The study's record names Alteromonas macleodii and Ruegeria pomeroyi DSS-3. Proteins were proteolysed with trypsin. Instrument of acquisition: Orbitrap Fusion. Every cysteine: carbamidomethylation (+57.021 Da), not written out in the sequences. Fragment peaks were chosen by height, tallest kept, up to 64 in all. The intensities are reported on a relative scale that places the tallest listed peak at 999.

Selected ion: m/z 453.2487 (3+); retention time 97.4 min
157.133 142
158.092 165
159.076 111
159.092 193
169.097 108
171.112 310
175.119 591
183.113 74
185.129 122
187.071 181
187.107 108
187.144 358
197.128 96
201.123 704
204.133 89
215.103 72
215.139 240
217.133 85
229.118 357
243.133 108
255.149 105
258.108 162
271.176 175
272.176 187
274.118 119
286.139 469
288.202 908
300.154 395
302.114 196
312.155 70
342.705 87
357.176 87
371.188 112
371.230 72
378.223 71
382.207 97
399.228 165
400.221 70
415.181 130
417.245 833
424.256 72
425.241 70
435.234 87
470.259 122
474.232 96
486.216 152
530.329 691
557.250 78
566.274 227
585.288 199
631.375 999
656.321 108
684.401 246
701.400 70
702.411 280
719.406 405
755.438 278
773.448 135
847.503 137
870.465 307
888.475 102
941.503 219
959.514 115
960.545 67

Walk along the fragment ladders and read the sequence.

Charge 3+ and m/z 453.2487 put the neutral mass of the precursor at 1356.724 Da.

Start at 19.018 (water plus a proton) and follow the y series from the C-terminus:
y1 175.119: +156.101 = R
y2 288.202: +113.083 = L/I
y3 417.245: +129.043 = E
y4 530.329: +113.084 = L/I
y5 631.375: +101.046 = T
y6 702.411: +71.036 = A
y7 773.448: +71.037 = A
y8 888.475: +115.027 = D
y9 959.514: +71.039 = A
Going from the last y ion to the whole peptide (MH+): 398.22 = an unread stretch

b ions read from the N-terminal end; the starting point is a proton (1.007):
b2 171.112: +170.105 = a gap consistent with A + V, or G + L/I
b3 286.139: +115.027 = D
b5 470.259: +184.120 = a gap consistent with A + L/I
b6 585.288: +115.029 = D
b7 656.321: +71.033 = A

From b 286.139, y 959.514 and the neutral mass: 113.09 = L/I

Partial sequence: [170.105 Da]DLADAATLELR. L stands for leucine or isoleucine, which have the same mass.

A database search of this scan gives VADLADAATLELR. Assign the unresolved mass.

170.105 Da is VA, whose residues add up to 170.106.
Its calculated mass is 1356.725 Da, and the precursor gives 1356.724.

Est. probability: 99%
Labelled peaks: 157.133 is int(LA-CO), 158.092 is y1-NH3, 159.076 is int(AD-CO), 171.112 is b2, 175.119 is y1, 185.129 is int(LA), 187.071 is int(AD), 187.144 is int(TL-CO), 197.128 is int(TL-H2O), 201.123 is int(DL-CO), 215.139 is int(TL), 229.118 is int(DL), 243.133 is int(LE), 258.108 is int(ADA), 271.176 is y2-NH3, 286.139 is b3, 288.202 is y2, 300.154 is int(ADL), 342.705 is y6-H2O++, 378.223 is y7-H2O++, 400.221 is y3-NH3, 415.181 is int(DLAD), 417.245 is y3, 470.259 is b5, 530.329 is y4, 585.288 is b6, 631.375 is y5, 656.321 is b7, 684.401 is y6-H2O, 702.411 is y6, 755.438 is y7-H2O, 773.448 is y7, 870.465 is y8-H2O, 888.475 is y8, 959.514 is y9